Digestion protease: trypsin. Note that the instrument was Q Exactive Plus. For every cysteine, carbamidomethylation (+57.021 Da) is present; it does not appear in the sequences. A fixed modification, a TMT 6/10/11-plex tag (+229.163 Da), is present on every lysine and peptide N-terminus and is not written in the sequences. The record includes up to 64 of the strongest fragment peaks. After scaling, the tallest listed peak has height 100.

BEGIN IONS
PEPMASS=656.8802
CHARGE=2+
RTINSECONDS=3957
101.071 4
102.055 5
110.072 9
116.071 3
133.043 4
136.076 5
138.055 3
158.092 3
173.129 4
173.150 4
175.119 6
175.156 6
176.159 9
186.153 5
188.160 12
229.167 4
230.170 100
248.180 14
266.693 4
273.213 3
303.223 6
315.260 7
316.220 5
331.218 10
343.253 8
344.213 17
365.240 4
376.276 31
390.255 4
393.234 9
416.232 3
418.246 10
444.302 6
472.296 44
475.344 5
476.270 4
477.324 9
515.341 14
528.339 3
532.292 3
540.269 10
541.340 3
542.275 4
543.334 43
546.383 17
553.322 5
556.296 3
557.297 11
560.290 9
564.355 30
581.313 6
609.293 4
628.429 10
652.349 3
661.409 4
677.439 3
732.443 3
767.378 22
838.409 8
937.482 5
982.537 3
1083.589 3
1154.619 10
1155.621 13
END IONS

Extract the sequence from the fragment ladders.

At charge 2+, a precursor m/z of 656.8802 gives a neutral mass of 1311.746 Da.

We read the y series from the C-terminus, starting from water plus a proton (19.018):
y1 376.276: +357.258 = K(+229.16)
y2 475.344: +99.068 = V
y3 546.383: +71.039 = A
y4 661.409: +115.026 = D
y5 732.443: +71.034 = A
y7 982.537: +250.094 = a gap (could be S + Y, in either order)
Between the last y ion and the whole peptide (MH+): 330.22 = T with the terminal +229.16

b series, read from the N-terminus, beginning at a proton (1.007):
b1 331.218: +330.211 = T with the terminal +229.16
b2 418.246: +87.028 = S
b3 581.313: +163.067 = Y
b4 652.349: +71.036 = A
b5 767.378: +115.029 = D
b6 838.409: +71.031 = A
b7 937.482: +99.073 = V
Delta (MH+ - H2O - last b): 357.26 = K(+229.16)

Match: TSYADAVK, calculated mass 1311.744 Da.

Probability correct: 99%
Interpreted peaks:
376.276 y_1
475.344 y_2
546.383 y_3
661.409 y_4
732.443 y_5
982.537 y_7
331.218 b_1
418.246 b_2
581.313 b_3
652.349 b_4
767.378 b_5
838.409 b_6
937.482 b_7
303.223 a_1
390.255 a_2
553.322 a_3
136.076 imm(Y)
230.170 intact tag